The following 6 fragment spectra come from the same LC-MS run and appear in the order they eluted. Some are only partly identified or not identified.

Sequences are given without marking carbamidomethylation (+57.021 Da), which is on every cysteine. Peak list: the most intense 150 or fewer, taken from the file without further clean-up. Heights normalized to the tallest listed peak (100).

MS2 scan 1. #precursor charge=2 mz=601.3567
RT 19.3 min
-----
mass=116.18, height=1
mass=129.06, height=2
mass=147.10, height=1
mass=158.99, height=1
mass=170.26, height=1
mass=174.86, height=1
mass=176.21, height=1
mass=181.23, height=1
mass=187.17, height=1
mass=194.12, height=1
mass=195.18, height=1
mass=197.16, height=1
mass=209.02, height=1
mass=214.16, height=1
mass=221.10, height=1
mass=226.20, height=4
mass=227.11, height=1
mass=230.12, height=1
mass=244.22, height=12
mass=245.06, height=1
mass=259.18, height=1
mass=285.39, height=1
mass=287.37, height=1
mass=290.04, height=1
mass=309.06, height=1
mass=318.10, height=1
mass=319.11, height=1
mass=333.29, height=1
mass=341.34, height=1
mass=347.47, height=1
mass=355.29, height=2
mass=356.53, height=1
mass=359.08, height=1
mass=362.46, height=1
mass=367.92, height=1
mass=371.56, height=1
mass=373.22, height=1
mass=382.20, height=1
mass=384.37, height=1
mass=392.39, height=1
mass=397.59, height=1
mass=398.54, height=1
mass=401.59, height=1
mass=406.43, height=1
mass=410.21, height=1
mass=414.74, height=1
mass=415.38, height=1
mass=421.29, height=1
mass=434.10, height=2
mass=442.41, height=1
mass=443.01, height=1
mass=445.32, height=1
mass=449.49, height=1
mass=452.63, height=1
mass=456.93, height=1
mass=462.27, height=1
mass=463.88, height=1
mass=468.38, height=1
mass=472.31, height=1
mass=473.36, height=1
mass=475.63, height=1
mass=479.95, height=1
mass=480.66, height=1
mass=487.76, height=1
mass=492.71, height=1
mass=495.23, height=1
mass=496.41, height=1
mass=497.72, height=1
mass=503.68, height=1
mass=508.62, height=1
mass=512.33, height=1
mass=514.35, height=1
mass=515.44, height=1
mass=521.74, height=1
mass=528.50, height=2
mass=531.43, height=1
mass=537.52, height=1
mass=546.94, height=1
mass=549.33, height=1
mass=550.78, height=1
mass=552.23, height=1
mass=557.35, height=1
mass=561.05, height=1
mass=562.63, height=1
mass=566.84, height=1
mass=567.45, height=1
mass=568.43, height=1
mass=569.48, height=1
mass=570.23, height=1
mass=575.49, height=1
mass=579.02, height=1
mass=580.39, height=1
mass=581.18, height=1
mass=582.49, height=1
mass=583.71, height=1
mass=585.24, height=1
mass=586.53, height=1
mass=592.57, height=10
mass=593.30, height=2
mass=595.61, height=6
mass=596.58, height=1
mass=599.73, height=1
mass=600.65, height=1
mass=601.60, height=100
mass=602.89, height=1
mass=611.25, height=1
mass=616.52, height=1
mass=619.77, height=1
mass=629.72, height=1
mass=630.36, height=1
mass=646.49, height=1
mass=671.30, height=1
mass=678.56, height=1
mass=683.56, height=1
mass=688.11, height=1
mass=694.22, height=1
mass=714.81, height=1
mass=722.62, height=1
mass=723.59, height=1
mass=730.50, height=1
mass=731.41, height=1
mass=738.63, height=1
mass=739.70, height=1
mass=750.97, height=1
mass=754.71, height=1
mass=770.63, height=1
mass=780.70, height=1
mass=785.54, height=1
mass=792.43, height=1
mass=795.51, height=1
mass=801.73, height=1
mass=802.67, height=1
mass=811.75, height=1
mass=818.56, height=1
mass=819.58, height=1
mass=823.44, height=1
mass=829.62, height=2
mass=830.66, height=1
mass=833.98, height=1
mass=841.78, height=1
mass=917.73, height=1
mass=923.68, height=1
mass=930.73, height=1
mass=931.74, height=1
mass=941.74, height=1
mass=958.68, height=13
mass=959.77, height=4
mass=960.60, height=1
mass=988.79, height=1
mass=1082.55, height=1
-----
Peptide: GRFAVAKVEPK
Estimated probability: 0.99
Competing matches: none
Explained intensity: 27%
Cleavages seen: 7 of 10
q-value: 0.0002
Source protein: Large ribosomal subunit protein uL3 (rplC, A9W4Q1)
Neutral mass: 1200.699 Da
Interpreted peaks: 958.68 b9, 244.22 y2, 592.57 prec-H2O++, 226.20 y2-H2O, 959.77 b9 isotope, 829.62 b8, 129.06 y1-H2O, 528.50 b10++, 593.30 prec-NH3++, 355.29 y3-H2O, 479.95 b9++, 147.10 y1, 930.73 a9, 988.79 y9, 214.16 b2, 197.16 b2-NH3, 830.66 b8 isotope, 472.31 y4, 373.22 y3, 730.50 b7, 333.29 a3, 531.43 b5, 770.63 y7, 514.35 b5-NH3

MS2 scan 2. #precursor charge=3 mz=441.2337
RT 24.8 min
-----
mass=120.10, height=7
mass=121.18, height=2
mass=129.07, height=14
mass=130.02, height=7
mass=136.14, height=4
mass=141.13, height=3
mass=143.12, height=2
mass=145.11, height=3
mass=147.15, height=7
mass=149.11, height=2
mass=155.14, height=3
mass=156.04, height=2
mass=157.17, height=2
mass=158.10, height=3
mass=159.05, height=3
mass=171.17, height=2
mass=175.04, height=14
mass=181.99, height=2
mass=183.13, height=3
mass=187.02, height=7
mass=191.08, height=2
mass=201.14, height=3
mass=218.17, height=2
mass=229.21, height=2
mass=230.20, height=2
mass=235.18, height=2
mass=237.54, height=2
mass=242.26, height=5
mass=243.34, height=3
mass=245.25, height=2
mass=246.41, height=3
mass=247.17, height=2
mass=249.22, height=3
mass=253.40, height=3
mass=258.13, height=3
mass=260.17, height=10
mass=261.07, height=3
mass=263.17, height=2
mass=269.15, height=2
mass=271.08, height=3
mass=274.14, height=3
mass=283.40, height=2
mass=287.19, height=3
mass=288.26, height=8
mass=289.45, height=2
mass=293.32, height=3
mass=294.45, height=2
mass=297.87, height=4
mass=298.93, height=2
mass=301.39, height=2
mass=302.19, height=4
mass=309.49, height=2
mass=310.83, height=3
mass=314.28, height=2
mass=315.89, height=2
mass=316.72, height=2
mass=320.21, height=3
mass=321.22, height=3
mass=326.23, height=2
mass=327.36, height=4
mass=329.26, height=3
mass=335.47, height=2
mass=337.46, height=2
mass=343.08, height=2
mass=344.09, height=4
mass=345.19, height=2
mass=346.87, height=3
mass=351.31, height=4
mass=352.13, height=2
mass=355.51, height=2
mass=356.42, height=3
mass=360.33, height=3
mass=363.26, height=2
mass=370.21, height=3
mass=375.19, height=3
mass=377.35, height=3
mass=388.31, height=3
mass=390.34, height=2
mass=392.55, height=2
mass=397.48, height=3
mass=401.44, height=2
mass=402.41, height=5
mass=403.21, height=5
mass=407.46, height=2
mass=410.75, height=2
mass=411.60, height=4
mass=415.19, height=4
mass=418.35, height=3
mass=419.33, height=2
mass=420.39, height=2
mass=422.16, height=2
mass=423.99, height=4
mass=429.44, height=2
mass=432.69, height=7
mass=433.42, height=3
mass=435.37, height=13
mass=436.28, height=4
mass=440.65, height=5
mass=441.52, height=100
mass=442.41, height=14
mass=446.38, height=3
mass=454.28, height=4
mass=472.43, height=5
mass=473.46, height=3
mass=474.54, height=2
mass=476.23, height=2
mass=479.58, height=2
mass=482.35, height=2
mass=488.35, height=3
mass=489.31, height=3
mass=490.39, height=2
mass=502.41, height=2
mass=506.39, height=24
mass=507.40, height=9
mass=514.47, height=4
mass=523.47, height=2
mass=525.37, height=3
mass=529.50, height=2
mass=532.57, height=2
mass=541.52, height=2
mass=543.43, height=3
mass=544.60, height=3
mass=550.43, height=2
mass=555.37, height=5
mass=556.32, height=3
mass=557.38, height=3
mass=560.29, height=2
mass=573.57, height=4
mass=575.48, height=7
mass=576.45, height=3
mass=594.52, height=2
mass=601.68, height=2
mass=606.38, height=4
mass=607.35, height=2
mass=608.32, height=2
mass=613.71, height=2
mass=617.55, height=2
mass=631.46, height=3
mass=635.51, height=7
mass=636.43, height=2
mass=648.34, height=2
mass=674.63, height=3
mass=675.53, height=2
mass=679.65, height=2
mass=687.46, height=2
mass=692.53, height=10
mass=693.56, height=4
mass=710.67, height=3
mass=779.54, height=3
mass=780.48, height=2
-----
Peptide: AGKGGTASGEAFLR
Estimated probability: 0.99
Competing matches: none
Explained intensity: 22%
Cleavages seen: 11 of 13
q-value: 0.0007
Source protein: Methionyl-tRNA formyltransferase (fmt, B7KVW4)
Neutral mass: 1320.679 Da
Interpreted peaks: 506.39 y4, 129.07 b2, 175.04 y1, 435.37 y3, 692.53 y6, 507.40 y4 isotope, 288.26 y2, 120.10 imm F, 635.51 y5, 472.43 b6, 693.56 y6 isotope, 436.28 y3 isotope, 543.43 b7, 779.54 y7, 687.46 b9, 636.43 y5 isotope, 476.23 y9++, 314.28 b4, 315.89 b8++

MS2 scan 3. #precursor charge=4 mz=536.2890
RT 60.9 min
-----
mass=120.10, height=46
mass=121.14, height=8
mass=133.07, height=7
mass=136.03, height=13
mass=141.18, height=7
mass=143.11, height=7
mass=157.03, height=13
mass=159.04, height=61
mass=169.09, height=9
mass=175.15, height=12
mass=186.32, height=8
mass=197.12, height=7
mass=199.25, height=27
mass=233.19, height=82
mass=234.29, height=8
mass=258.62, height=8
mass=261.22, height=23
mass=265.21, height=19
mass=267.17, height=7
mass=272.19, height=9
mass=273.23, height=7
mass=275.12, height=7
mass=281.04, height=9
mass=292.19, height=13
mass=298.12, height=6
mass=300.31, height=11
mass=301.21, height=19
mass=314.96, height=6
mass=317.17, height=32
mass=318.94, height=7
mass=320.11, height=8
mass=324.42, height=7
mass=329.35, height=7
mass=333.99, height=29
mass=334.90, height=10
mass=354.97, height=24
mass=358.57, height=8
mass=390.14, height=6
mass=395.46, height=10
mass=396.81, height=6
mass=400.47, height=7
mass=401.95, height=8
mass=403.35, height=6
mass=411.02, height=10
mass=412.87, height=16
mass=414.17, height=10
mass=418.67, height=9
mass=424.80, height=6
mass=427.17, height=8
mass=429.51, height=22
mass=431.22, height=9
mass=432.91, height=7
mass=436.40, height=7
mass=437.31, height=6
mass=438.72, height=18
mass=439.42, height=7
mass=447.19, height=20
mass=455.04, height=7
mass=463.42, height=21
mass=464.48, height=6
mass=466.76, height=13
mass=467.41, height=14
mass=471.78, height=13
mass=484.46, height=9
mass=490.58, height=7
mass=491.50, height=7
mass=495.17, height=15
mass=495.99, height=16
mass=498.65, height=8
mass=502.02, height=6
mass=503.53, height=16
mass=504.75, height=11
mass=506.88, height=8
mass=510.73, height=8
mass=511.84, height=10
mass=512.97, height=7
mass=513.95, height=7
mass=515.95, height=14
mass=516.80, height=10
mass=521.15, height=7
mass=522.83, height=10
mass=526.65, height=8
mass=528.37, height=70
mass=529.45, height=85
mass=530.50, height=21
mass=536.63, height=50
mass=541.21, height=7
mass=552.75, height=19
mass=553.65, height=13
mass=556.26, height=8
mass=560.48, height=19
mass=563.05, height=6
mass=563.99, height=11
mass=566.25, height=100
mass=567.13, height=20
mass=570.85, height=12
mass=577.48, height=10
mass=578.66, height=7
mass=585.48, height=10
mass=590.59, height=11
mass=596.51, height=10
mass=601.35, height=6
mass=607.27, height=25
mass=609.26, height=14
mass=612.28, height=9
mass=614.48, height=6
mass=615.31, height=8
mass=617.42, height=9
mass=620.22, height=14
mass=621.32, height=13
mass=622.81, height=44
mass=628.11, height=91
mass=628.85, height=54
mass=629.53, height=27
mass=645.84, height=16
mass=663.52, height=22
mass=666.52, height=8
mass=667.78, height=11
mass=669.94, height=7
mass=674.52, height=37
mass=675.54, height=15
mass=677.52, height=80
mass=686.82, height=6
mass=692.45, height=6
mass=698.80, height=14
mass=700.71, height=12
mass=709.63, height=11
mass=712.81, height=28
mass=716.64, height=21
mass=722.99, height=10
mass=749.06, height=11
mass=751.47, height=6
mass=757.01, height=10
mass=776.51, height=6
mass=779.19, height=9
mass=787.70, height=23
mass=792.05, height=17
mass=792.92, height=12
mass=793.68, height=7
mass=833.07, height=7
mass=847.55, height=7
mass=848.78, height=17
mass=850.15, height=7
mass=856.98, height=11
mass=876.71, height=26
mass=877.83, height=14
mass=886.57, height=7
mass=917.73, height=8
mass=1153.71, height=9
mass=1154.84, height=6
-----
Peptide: LFWLADRHNLPIHPDAAR
Estimated probability: 0.99
Competing matches: none
Explained intensity: 36%
Cleavages seen: 10 of 17
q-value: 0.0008
Source protein: Bifunctional uridylyltransferase/uridylyl-removing enzyme (glnD, A0AAX3WG94)
Neutral mass: 2141.127 Da
Interpreted peaks: 566.25 y15+++, 628.11 y16+++, 529.45 y5, 233.19 a2, 677.52 y17+++, 528.37 y14+++, 159.04 imm W, 120.10 imm F, 317.17 y3, 876.71 y8, 261.22 b2, 530.50 y5 isotope, 447.19 b3, 560.48 b4, 848.78 y15++, 792.05 y14++, 877.83 y8 isotope, 175.15 y1, 577.48 b9++, 1153.71 b9, 666.52 y6, 1154.84 b9 isotope

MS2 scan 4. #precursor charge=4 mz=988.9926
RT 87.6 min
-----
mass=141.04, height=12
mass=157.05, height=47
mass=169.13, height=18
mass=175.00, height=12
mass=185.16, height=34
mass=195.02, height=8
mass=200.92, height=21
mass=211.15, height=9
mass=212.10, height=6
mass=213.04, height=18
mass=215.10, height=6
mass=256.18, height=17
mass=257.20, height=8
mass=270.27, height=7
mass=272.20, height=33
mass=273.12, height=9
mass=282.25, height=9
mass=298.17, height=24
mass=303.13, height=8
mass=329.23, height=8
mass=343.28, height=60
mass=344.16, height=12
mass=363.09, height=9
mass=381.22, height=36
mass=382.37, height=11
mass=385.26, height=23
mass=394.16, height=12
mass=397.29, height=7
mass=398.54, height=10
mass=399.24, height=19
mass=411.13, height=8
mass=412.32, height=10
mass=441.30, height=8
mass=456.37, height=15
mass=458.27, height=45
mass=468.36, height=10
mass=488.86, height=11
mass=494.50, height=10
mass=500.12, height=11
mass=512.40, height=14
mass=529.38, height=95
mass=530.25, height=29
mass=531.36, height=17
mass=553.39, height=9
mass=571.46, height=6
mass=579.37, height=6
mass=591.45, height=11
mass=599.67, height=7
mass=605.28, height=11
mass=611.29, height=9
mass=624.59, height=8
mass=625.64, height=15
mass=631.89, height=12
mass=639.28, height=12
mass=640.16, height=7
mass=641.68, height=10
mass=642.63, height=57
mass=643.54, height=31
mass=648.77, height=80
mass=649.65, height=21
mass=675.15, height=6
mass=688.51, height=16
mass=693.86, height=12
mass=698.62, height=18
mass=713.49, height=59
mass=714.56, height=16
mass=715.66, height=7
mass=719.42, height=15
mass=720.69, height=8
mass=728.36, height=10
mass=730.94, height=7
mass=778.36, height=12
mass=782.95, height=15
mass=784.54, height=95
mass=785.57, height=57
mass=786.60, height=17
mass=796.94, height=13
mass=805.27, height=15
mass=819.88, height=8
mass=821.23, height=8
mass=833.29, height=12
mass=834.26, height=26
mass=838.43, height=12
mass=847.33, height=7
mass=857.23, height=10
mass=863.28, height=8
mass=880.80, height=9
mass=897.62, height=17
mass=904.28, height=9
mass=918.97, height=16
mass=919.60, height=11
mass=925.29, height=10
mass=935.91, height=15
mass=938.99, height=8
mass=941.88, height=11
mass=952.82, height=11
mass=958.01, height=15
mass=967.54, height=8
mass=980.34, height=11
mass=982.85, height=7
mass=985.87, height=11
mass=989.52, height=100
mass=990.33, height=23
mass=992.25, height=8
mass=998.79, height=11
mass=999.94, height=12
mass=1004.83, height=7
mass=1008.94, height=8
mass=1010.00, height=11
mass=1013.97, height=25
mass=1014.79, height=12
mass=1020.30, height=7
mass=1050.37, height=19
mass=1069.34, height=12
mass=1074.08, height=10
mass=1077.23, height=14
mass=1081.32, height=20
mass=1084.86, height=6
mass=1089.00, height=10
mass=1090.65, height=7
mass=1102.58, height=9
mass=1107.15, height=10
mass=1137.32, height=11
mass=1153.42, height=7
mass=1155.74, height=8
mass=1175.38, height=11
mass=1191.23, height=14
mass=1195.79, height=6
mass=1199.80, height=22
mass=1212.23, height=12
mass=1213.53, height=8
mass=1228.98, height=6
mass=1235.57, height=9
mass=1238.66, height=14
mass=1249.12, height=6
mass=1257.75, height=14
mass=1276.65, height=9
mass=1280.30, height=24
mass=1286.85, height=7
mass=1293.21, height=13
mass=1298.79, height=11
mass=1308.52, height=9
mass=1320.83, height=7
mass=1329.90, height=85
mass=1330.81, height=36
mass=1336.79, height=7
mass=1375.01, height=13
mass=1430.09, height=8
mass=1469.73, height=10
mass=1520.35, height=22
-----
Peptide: ALAEANAAVWYTVGTHPHGAAEEPDVPAETIAALADAPR
Estimated probability: 0.99
Competing matches: none
Explained intensity: 30%
Cleavages seen: 13 of 38
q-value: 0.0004
Source protein: TatD family hydrolase (KEC54_23475, A0AAX3WCN9)
Neutral mass: 3951.941 Da
Interpreted peaks: 529.38 y5, 784.54 y8, 1329.90 b26++, 343.28 y3, 713.49 y7, 785.57 y8 isotope, 157.05 a2 or y1-H2O, 458.27 y4, 185.16 b2, 272.20 y2, 530.25 y5 isotope, 1280.30 b25++, 385.26 b4, 256.18 b3, 897.62 y9, 714.56 y7 isotope, 456.37 b5, 441.30 y4-NH3, 1320.83 b26-H2O++

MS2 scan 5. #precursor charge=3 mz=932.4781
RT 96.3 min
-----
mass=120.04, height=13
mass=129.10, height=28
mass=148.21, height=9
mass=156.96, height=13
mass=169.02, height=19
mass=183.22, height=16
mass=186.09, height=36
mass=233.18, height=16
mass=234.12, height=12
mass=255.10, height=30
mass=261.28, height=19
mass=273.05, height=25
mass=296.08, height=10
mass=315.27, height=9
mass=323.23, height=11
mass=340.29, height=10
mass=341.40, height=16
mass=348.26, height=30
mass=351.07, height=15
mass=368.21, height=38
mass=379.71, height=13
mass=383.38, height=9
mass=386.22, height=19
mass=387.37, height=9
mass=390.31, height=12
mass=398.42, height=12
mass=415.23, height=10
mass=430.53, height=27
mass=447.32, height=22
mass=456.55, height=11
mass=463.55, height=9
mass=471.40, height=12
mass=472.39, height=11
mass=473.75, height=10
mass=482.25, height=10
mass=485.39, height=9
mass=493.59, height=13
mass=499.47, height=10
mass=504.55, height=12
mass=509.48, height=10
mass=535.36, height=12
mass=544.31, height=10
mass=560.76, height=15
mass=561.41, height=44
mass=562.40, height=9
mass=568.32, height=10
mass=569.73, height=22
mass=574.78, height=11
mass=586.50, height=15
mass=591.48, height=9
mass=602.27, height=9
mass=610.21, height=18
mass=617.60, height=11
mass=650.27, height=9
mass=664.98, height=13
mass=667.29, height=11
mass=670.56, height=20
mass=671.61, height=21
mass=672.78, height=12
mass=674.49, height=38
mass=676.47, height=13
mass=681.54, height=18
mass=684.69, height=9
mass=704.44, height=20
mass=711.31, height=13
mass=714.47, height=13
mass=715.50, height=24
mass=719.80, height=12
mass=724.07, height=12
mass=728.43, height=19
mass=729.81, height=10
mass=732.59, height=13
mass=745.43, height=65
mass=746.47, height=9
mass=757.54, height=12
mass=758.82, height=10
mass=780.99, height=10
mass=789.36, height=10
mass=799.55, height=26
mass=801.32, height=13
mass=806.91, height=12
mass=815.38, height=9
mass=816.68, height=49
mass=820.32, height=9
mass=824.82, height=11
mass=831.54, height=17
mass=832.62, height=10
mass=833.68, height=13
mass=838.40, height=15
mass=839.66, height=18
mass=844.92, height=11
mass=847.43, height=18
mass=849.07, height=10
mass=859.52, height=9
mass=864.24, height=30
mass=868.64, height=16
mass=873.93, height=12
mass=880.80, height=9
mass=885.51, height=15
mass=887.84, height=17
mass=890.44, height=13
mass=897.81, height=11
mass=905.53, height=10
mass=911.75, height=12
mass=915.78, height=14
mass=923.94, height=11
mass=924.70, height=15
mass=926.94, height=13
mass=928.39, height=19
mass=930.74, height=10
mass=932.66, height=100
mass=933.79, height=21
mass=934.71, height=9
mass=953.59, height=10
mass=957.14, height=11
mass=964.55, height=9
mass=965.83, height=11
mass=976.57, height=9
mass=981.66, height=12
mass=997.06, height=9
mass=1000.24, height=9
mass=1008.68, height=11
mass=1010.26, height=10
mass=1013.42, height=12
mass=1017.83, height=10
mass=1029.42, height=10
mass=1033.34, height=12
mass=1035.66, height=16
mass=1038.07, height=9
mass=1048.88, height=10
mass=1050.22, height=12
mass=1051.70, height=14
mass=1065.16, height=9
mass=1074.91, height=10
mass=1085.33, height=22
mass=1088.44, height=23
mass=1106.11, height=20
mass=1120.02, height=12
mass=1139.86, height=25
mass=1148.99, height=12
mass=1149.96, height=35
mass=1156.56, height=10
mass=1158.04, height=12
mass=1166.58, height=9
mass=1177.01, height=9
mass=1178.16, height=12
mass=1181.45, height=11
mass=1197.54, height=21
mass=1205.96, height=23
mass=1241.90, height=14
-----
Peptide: GQSLISLGQYDKAIEDFNAALNVNSK
Estimated probability: 0.99
Competing matches: none
Explained intensity: 21%
Cleavages seen: 11 of 25
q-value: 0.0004
Source protein: Uncharacterized protein (BK022_14305, A0A1S1P501)
Neutral mass: 2794.412 Da
Interpreted peaks: 745.43 y7, 816.68 y8, 561.41 y5, 674.49 y6, 368.21 b4-H2O, 186.09 b2, 348.26 y3, 129.10 y1-H2O, 273.05 b3, 1205.96 y22++, 447.32 y4, 386.22 b4, 681.54 b13++ or b7-H2O, 586.50 b6, 120.04 imm F, 499.47 b5, 562.40 y5 isotope, 746.47 y7 isotope

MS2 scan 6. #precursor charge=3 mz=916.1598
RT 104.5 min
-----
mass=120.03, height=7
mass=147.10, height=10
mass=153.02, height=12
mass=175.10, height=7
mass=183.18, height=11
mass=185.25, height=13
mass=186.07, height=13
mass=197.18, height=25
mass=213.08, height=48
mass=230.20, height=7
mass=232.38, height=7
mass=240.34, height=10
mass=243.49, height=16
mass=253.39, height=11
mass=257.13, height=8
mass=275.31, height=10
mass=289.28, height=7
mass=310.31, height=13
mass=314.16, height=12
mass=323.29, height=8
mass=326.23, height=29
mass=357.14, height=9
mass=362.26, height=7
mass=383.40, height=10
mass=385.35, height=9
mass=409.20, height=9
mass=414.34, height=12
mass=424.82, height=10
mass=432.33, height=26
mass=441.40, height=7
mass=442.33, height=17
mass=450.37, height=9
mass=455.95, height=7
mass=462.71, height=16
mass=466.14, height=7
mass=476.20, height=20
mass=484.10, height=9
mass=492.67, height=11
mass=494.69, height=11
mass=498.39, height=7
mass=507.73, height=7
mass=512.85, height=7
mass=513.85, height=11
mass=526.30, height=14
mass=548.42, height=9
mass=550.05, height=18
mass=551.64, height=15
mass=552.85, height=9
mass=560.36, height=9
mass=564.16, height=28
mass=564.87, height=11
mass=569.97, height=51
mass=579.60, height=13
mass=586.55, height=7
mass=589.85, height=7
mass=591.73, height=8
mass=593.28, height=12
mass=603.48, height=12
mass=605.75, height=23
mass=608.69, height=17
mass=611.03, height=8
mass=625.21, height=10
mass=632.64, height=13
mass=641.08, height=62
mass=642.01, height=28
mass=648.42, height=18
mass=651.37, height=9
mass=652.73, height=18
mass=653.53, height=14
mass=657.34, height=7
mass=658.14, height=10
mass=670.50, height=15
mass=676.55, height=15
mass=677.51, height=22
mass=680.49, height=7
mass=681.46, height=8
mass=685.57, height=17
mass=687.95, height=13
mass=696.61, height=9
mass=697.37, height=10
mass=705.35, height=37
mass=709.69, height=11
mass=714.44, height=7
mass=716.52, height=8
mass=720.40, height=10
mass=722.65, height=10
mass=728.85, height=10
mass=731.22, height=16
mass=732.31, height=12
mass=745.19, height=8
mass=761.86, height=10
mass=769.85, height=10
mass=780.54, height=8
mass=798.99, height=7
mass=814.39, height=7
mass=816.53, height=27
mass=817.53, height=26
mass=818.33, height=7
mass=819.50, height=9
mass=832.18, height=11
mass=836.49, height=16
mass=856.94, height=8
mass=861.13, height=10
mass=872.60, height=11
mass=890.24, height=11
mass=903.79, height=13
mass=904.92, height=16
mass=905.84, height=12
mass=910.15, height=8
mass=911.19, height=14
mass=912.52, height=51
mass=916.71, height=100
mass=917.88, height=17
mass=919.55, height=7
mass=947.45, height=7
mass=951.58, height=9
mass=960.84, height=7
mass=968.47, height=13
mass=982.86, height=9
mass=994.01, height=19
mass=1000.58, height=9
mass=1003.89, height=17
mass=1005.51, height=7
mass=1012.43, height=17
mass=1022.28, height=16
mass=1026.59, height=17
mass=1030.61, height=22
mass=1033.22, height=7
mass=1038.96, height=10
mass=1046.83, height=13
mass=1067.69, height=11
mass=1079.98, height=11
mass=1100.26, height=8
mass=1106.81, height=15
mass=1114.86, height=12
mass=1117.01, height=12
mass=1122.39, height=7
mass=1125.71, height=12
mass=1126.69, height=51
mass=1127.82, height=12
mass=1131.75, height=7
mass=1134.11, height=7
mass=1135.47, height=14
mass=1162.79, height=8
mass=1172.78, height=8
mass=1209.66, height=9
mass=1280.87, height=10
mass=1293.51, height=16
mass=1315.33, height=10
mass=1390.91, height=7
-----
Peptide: ASPFAVPLTAALTPQGPTGHAIADLSSR
Estimated probability: 0.50
Competing matches: none
Neutral mass: 2745.458 Da
Interpreted peaks: 705.35 y14++, 994.01 b21++, 648.42 y6, 1026.59 y10 or b11, 670.50 b7, 861.13 y17++ or b18++, 982.86 y20++, 1172.78 y24++, 120.03 imm F, 175.10 y1

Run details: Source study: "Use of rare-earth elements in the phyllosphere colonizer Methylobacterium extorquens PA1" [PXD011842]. The sample under study is from Methylorubrum extorquens PA1. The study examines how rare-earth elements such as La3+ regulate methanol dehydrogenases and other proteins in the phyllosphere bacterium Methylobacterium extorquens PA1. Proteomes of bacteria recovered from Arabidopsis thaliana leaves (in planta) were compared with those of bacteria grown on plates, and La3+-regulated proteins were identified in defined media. Conditions of this sample: strain: PA1; material: bacterial cells. Enzyme used for proteolysis: trypsin. Mass spectrometer Orbitrap Fusion, fragmentation HCD. Fragment tolerance: 0.5 m/z.